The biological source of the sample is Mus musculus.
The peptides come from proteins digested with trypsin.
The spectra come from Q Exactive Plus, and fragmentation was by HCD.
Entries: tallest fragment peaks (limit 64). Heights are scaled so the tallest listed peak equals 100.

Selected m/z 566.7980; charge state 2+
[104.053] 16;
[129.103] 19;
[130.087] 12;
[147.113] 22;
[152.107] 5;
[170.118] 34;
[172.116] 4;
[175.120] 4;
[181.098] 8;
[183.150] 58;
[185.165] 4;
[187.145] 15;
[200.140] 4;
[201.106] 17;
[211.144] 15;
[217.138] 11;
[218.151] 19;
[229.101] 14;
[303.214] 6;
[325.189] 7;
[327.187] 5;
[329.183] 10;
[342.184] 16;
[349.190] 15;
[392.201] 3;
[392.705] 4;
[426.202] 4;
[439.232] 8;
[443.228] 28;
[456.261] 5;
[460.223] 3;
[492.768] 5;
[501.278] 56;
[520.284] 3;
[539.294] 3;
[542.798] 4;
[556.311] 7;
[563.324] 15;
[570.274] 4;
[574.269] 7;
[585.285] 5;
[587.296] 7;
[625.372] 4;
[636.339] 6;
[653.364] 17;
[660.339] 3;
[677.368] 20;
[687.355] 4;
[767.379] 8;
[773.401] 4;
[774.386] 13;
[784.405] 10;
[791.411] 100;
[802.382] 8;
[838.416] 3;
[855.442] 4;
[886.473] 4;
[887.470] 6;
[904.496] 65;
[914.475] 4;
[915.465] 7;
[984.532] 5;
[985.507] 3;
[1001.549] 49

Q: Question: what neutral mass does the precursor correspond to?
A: 1131.581 Da, i.e. (m/z − 1.00728) × 2.

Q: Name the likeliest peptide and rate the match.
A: MPINNK[+86.0368]MAK
Chance of being right: 90%
Close rivals: nothing close

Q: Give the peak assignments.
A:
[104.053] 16 imm. M;
[129.103] 19 y1-H2O;
[130.087] 12 y1-NH3;
[147.113] 22 y1;
[152.107] 5 none;
[170.118] 34 none;
[172.116] 4 none;
[175.120] 4 none;
[181.098] 8 none;
[183.150] 58 internal PI-CO;
[185.165] 4 none;
[187.145] 15 none;
[200.140] 4 y2-H2O;
[201.106] 17 a2;
[211.144] 15 internal PI;
[217.138] 11 none;
[218.151] 19 y2;
[229.101] 14 b2;
[303.214] 6 none;
[325.189] 7 internal PIN;
[327.187] 5 none;
[329.183] 10 internal NK[+86.0368];
[342.184] 16 b3;
[349.190] 15 y3;
[392.201] 3 none;
[392.705] 4 b6^2;
[426.202] 4 none;
[439.232] 8 internal PINN;
[443.228] 28 internal NNK[+86.0368];
[456.261] 5 none;
[460.223] 3 internal NK[+86.0368]M;
[492.768] 5 y8-NH3^2;
[501.278] 56 y8^2;
[520.284] 3 none;
[539.294] 3 none;
[542.798] 4 none;
[556.311] 7 internal INNK[+86.0368];
[563.324] 15 y4;
[570.274] 4 b5;
[574.269] 7 internal NNK[+86.0368]M;
[585.285] 5 none;
[587.296] 7 none;
[625.372] 4 none;
[636.339] 6 none;
[653.364] 17 internal PINNK[+86.0368];
[660.339] 3 y5-NH3;
[677.368] 20 y5;
[687.355] 4 none;
[767.379] 8 b6-NH3;
[773.401] 4 none;
[774.386] 13 y6-NH3;
[784.405] 10 b6;
[791.411] 100 y6;
[802.382] 8 none;
[838.416] 3 none;
[855.442] 4 none;
[886.473] 4 none;
[887.470] 6 y7-NH3;
[904.496] 65 y7;
[914.475] 4 none;
[915.465] 7 none;
[984.532] 5 none;
[985.507] 3 none;
[1001.549] 49 y8